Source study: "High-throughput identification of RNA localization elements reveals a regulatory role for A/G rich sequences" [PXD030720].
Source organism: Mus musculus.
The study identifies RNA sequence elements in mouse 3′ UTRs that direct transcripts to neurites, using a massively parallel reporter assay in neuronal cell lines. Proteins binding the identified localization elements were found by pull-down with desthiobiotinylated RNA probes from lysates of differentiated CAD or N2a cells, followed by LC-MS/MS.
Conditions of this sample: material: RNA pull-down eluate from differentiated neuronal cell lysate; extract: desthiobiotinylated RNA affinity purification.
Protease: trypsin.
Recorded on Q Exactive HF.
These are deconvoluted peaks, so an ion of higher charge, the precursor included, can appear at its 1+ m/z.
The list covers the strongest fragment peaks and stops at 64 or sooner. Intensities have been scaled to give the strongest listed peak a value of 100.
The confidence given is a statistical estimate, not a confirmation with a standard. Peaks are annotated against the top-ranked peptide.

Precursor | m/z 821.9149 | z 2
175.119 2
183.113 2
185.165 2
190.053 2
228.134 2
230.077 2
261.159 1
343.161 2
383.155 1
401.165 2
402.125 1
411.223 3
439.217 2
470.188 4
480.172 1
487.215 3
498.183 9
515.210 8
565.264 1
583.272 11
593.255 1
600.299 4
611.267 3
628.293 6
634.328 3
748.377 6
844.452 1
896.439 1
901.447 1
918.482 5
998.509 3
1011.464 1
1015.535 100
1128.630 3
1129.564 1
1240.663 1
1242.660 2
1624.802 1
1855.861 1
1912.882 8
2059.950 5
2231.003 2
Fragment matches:
y1 +R	175.119
y5	634.328
y6 +N	748.377
y8 +GI	918.482
y9 +P	1015.535
y11 +NL	1242.660
b4	401.165
b5 +N	515.210
b6 +L	628.293
y8-NH3	901.447
y9-NH3	998.509
b4-H2O	383.155
b5-NH3	498.183
b6-NH3	611.267
a5	487.215
a6	600.299
NL internal	228.134
DN internal	230.077
DNL internal	343.161
GDDN internal	402.125
Possible identities:
* IGDDNLPGINSMLQR (prob. 99%)
Mods: none | Formula: C68H115N21O24S | Monoisotopic mass: 1641.8145 Da | Mass error: +0.5 ppm | Explained intensity: 74% | Backbone bonds with an ion: 7 of 14 | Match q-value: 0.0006 | From protein: Microtubule-associated protein 1B (Map1b, P14873) | Residues: 312-326 | Taxon: Mus musculus | Precursor neutral mass: 1641.815 Da | Order not shown by the fragments: I1-D4, G8-I9, S11-Q14